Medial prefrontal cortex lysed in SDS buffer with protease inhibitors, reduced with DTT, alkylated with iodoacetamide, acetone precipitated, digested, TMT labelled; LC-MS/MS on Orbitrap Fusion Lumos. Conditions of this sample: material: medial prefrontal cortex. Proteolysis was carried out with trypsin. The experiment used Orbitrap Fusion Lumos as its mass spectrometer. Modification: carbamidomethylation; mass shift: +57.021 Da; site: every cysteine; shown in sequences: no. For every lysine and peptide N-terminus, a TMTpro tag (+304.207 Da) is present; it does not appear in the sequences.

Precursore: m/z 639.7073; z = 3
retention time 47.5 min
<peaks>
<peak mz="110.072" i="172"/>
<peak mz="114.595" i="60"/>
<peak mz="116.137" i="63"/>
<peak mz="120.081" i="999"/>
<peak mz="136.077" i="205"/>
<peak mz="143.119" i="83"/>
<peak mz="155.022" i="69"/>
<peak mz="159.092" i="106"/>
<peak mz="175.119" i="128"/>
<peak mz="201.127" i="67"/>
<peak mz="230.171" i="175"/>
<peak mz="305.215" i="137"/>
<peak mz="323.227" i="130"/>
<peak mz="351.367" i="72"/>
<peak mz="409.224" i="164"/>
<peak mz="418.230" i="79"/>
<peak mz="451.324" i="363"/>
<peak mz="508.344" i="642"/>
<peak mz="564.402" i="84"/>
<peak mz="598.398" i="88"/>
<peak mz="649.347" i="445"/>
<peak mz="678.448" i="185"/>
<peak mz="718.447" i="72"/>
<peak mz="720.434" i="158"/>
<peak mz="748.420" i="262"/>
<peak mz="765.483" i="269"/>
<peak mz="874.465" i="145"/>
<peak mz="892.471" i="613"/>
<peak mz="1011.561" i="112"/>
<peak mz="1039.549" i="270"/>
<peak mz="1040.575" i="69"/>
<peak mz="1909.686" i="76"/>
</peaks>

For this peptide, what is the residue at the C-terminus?
That is lysine (K).

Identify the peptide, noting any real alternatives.
TEGGVSGFISGLGK (secure)

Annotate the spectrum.
Imm-F: 120.081
y2: 508.344
b7: 892.471
b4: 649.347
y1: 451.324
b8: 1039.549
y5: 765.483
b5: 748.420
y4: 678.448
b7-H2O: 874.465
cleaved tag: 305.215

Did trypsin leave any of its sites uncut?
Zero missed sites.

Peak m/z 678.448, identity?
Peak at m/z 678.448, assigned y4: the last 4 residues (GLGK), charge 1+.